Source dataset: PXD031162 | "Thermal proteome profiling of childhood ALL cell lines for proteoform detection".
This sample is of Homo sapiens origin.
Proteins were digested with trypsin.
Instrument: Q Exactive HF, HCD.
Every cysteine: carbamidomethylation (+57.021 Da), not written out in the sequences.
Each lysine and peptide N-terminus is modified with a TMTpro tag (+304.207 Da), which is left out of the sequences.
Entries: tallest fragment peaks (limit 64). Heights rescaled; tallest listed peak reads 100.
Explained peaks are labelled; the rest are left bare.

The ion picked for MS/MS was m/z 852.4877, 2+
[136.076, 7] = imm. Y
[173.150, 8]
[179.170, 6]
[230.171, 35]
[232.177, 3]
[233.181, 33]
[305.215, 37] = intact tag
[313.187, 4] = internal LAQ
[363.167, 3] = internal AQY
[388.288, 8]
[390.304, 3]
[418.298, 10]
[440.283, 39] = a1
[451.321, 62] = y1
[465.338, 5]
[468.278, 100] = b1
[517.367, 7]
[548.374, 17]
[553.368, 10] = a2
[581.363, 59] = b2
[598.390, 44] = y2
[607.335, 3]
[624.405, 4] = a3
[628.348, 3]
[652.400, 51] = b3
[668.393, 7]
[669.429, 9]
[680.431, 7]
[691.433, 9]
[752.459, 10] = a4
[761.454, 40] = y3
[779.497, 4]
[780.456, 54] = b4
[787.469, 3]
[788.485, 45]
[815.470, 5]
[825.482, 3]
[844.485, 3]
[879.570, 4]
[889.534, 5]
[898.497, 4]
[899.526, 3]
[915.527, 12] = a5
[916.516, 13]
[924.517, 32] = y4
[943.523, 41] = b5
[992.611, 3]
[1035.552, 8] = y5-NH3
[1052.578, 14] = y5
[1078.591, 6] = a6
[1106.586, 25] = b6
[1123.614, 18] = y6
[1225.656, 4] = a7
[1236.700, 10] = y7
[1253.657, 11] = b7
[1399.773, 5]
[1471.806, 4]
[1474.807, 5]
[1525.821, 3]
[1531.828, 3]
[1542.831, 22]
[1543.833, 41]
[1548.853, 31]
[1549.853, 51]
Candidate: YLAQYYFK
Assignment confidence: 0.99
Mods: only the fixed ones | Error: +1.7 ppm | Matched intensity: 62% | Bonds covered: 7 of 7 | Precursor neutral mass: 1702.961 Da